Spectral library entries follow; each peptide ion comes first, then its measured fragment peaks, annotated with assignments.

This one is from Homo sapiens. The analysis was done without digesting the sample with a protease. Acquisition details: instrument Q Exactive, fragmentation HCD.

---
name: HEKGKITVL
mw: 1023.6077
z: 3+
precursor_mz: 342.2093
peak_mz: [756.4586, 693.4031, 675.3942, 627.4179, 580.3206, 464.1985, 455.1905, 447.2639, 438.2582, 433.2663, 425.2510, 424.2622, 415.7477, 403.7340, 402.6918, 397.7298, 396.7418, 388.7252, 383.7326, 382.7434, 374.7286, 373.2039, 366.2150, 354.1390, 347.2041, 338.2003, 333.2090, 324.1823, 311.8689, 290.6635, 289.1799, 283.1759, 274.5057, 267.1085, 250.1556, 249.0976, 239.1135, 226.1188, 215.1392, 212.1026, 209.1015, 201.1233, 173.1286, 155.1181, 144.1017, 138.0658, 136.0757, 134.0814, 133.0859, 132.1020, 129.1023, 122.0813, 120.0810, 118.0866, 116.0707, 110.0716, 104.0710, 102.0552, 89.0603, 86.0970, 84.0814, 84.0449, 74.0607, 72.0815]
i: [3, 5, 2, 2, 4, 2, 2, 37, 10, 19, 3, 3, 4, 2, 2, 18, 2, 6, 3, 4, 2, 2, 2, 2, 5, 7, 4, 2, 2, 3, 31, 7, 3, 8, 3, 2, 3, 5, 2, 4, 3, 4, 8, 3, 2, 2, 3, 3, 2, 55, 12, 8, 10, 2, 2, 21, 6, 4, 3, 100, 11, 5, 5, 36]
ann: [null, "b6+", "b6-H2O+", null, "b5+", null, null, "b8++", "b8-H2O++", null, null, null, null, null, null, "b7++", null, "b7-H2O++", null, null, null, null, null, null, "b6++", "b6-H2O++", null, null, null, "b5++", null, null, null, "b2+", null, "b2-H2O+", "a2+", null, "internal IT", null, null, "internal TV", "internal TV-CO", null, null, null, null, null, null, "y1+", null, null, null, null, null, "immonium H", null, "immonium E", null, "immonium L/I", "immonium K-NH3", "immonium E-H2O", "immonium T", "immonium V"]
ID confidence: 0.99

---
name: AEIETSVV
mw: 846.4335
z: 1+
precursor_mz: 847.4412
peak_mz: [729.4135, 712.3469, 694.3395, 660.4333, 642.3835, 631.2908, 613.2818, 611.3016, 599.2653, 595.2712, 583.3144, 579.3268, 578.8229, 547.3482, 544.2611, 541.3346, 526.2523, 523.3256, 513.3396, 512.2778, 482.2610, 477.2383, 470.2228, 443.2119, 428.2518, 415.2200, 405.2362, 399.1877, 383.1917, 381.1760, 369.1764, 344.1815, 326.1712, 314.1710, 300.1550, 288.1553, 277.2169, 270.1446, 265.1177, 243.1337, 242.1862, 233.1893, 233.1505, 231.0974, 217.1550, 215.1380, 201.0876, 187.0717, 177.1123, 147.1016, 136.0758, 133.0860, 132.1019, 131.0705, 129.1024, 122.0814, 89.0602, 87.0448, 86.0970, 84.0814, 75.0447, 73.0655, 72.0814, 70.0657]
i: [12, 19, 11, 8, 22, 8, 24, 11, 10, 23, 8, 12, 15, 11, 14, 67, 12, 18, 8, 6, 16, 8, 7, 20, 21, 9, 6, 13, 9, 8, 20, 16, 12, 24, 20, 7, 10, 11, 6, 23, 35, 6, 6, 7, 7, 6, 27, 11, 8, 38, 15, 23, 10, 12, 100, 8, 31, 8, 60, 23, 8, 15, 18, 7]
ann: [null, "b7-H2O+", null, null, null, "b6+", "b6-H2O+", null, null, null, null, null, null, null, "b5+", null, "b5-H2O+", null, null, null, null, null, null, "b4+", null, "a4+", "y4+", null, null, null, null, "internal IET", "internal IET-H2O", "b3+", null, "internal TSV", null, "internal TSV-H2O", null, null, null, null, null, null, "y2+", null, "b2+", null, null, null, null, null, null, null, null, null, null, null, "immonium L/I", null, null, null, "immonium V", null]
ID confidence: 0.98

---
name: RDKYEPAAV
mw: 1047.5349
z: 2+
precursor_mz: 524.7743
peak_mz: [932.4961, 931.4658, 903.4711, 860.4252, 834.4114, 832.4272, 789.3818, 763.3717, 745.3966, 735.3803, 718.3483, 692.3353, 664.3409, 563.2950, 515.7746, 514.7587, 501.7740, 475.2410, 466.2357, 457.2293, 452.2375, 450.2374, 443.7234, 443.2326, 430.7167, 416.7196, 408.2084, 407.7157, 401.7137, 400.2295, 395.1982, 392.7253, 382.1885, 381.1999, 357.2130, 346.6706, 272.1350, 260.1962, 240.1344, 237.1237, 215.1387, 201.1234, 201.0864, 189.1234, 169.0971, 166.0536, 143.1182, 141.1022, 136.0757, 133.0859, 132.1022, 129.1023, 122.0813, 120.0811, 118.0865, 116.0708, 115.0868, 110.0717, 104.0723, 102.0566, 89.0615, 86.0982, 84.0826, 84.0462]
i: [6, 11, 4, 25, 15, 9, 8, 36, 5, 5, 4, 57, 8, 6, 15, 4, 5, 11, 100, 5, 36, 4, 6, 6, 87, 22, 5, 4, 5, 5, 23, 4, 10, 4, 25, 4, 6, 4, 15, 4, 4, 4, 4, 30, 38, 5, 5, 18, 14, 9, 6, 24, 12, 8, 20, 15, 9, 5, 7, 7, 8, 21, 11, 4]
ann: [null, "b8+", "a8+", "b7+", null, "a7+", "b6+", null, null, null, null, "b5+", "a5+", "b4+", "prec-H2O++", null, null, null, "b8++", "b8-H2O++", null, null, null, null, "b7++", null, null, null, null, "b3+", "b6++", null, null, null, "y4+", "b5++", "b2+", null, "internal PAA", null, null, null, null, "y2+", "internal PA", null, null, "internal PA-CO", "immonium Y", null, null, null, null, null, "y1+", null, null, null, null, null, null, null, null, null]
ID confidence: 0.99